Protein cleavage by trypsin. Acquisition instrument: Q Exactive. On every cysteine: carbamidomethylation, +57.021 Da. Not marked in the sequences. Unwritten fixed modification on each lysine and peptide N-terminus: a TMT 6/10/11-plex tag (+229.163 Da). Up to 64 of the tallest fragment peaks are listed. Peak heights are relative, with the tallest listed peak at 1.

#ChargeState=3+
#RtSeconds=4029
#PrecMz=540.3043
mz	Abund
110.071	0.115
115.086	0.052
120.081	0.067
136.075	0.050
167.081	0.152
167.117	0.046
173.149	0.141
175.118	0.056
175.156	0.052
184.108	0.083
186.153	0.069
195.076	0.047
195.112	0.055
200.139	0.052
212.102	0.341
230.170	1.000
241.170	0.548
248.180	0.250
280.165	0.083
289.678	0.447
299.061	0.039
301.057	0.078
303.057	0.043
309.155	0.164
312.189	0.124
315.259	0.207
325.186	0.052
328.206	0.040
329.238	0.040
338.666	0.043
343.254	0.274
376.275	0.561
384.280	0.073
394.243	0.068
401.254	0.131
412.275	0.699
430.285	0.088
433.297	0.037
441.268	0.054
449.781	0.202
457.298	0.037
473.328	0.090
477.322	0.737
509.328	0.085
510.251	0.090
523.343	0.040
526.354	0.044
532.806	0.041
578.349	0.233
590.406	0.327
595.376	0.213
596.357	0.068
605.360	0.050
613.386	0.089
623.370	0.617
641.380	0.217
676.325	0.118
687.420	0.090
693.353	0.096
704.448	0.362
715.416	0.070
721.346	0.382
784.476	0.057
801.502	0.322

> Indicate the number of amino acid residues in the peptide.
10 residues long.

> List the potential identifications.
LS[Phospho]PNPPNLTK (prob. 99%)

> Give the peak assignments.
167.117 (PP-28 internal); 184.108 (PN-28 internal); 195.112 (PP internal); 212.102 (PN internal); 230.170 (whole tag); 309.155 (PNP internal); 315.259 (a1); 325.186 (PNL internal); 343.254 (b1); 376.275 (y1); 401.254 (y5^2); 412.275 (b2-98); 441.268 (y6-17^2); 449.781 (y6^2); 477.322 (y2); 509.328 (b3-98); 510.251 (b2); 590.406 (y3); 623.370 (b4-98); 687.420 (y4-17); 693.353 (a4); 704.448 (y4); 721.346 (b4); 784.476 (y5-17); 801.502 (y5)

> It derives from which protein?
SWI/SNF-related matrix-associated actin-dependent regulator of chromatin subfamily A member 4 (SMARCA4, P51532), residues 1451 to 1460.

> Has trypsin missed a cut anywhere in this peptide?
No.